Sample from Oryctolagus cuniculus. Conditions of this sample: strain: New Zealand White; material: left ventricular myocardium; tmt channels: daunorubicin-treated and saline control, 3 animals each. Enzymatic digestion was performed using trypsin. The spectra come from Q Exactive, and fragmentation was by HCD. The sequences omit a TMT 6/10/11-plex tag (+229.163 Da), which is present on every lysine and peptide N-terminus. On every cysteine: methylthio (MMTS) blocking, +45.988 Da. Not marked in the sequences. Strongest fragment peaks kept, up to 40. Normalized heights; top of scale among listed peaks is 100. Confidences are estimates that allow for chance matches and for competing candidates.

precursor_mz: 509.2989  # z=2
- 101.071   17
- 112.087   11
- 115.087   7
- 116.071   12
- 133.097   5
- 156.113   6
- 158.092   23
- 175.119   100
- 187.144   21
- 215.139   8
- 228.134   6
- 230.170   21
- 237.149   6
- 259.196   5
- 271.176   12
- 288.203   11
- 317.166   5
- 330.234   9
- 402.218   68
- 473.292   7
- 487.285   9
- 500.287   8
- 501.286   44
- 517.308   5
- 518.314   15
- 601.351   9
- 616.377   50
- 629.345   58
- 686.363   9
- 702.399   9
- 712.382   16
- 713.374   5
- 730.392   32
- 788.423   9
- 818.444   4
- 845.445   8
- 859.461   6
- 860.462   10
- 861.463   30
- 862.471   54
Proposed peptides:
1) GDVQTIR 0.95
Formula: C40[13C]4H77N12[15N]O14
Calculated mass: 1016.5817 Da
Share of listed intensity explained: 72%
Taxon: Oryctolagus cuniculus
Measured neutral mass: 1016.583 Da
Order not shown by the fragments: G1-D2
Matched peaks: 101.071 = immonium Q; 112.087 = immonium R-NH3; 158.092 = y1-NH3; 175.119 = y1; 187.144 = int(TI-CO); 215.139 = int(TI); 228.134 = int(VQ); 230.170 = whole tag; 259.196 = a1; 271.176 = y2-NH3; 288.203 = y2; 402.218 = b2; 473.292 = a3; 500.287 = prec-H2O^2; 501.286 = b3; 517.308 = y4; 601.351 = a4; 616.377 = y5; 629.345 = b4; 702.399 = a5; 712.382 = b5-H2O; 730.392 = b5